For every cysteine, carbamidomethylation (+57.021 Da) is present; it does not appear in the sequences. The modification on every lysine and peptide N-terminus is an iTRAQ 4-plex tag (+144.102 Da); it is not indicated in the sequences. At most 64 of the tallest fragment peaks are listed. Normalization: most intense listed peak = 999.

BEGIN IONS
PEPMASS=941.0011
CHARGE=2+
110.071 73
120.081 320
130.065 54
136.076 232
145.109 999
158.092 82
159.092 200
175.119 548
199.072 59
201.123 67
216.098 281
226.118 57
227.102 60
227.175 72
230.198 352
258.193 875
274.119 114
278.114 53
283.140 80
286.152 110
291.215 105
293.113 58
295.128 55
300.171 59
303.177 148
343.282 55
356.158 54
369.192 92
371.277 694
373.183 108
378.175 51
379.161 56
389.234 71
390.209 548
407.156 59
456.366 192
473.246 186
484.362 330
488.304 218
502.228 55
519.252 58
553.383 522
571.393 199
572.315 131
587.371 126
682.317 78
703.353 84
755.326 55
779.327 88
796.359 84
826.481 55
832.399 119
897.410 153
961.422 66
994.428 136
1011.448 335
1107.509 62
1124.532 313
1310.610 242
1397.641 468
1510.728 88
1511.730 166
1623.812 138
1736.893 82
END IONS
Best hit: ILLSWLNTNYESQR
How sure: 99%
Modifications: only the fixed ones
Elemental formula: C82[13C]3H133N22[15N]O25
Calculated mass: 1879.9914 Da
Mass error: -2.0 ppm
Share of listed intensity explained: 79%
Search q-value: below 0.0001
Neutral mass: 1879.988 Da
Explained peaks: 175.12: y_1, 303.18: y_2, 390.21: y_3, 519.25: y_4, 682.32: y_5, 796.36: y_6, 897.41: y_7, 1011.45: y_8, 1124.53: y_9, 1310.61: y_10, 1397.64: y_11, 1510.73: y_12, 1623.81: y_13, 258.19: b_1, 371.28: b_2, 484.36: b_3, 571.39: b_4, 158.09: y_1-17, 286.15: y_2-17, 373.18: y_3-17, 502.23: y_4-17, 779.33: y_6-17, 994.43: y_8-17, 1107.51: y_9-17, 553.38: b_4-18, 230.20: a_1, 343.28: a_2, 456.37: a_3, 201.12: internal LS, 216.10: internal NT, 227.18: internal LL, 274.12: internal SW, 278.11: internal NY, 293.11: internal YE, 300.17: internal WL, 379.16: internal TNY, 407.16: internal NYE, 136.08: immonium Y, 159.09: immonium W, 145.11: intact tag

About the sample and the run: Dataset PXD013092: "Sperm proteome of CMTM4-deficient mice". The analysed material came from Mus musculus. Experimental condition: material: sperm; itraq mix: Cmtm4 knockout and wild type. Digestion was done with trypsin. Instrument of acquisition: Q Exactive.